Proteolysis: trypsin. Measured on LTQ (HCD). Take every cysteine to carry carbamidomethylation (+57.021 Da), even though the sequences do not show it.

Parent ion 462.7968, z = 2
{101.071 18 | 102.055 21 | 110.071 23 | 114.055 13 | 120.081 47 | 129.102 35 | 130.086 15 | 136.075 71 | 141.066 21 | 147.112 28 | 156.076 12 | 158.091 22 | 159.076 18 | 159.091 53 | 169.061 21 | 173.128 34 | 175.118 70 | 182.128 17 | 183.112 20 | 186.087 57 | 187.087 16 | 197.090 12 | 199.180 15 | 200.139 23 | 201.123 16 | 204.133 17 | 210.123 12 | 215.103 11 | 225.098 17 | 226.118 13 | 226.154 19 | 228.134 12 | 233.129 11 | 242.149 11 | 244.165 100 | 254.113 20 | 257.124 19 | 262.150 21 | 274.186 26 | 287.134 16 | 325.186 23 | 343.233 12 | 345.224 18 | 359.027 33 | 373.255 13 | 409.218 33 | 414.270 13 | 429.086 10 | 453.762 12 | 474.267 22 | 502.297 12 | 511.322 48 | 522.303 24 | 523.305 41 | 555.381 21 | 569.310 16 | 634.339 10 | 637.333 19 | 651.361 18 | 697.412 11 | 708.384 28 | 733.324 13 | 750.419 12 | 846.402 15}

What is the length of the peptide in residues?
Its length is 9 residues.

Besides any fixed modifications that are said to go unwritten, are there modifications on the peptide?
No.

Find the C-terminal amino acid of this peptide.
Lysine [K].

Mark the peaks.
129.102 (y1-H2O+), 130.086 (y1-NH3+), 147.112 (y1+), 158.091 (a2+), 169.061 (b2-NH3+), 186.087 (b2+), 226.154 (y2-H2O+), 244.165 (y2+), 257.124 (b3+), 343.233 (y3+), 555.381 (y5+)

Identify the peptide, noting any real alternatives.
{"ANALLVVPK": 0.99}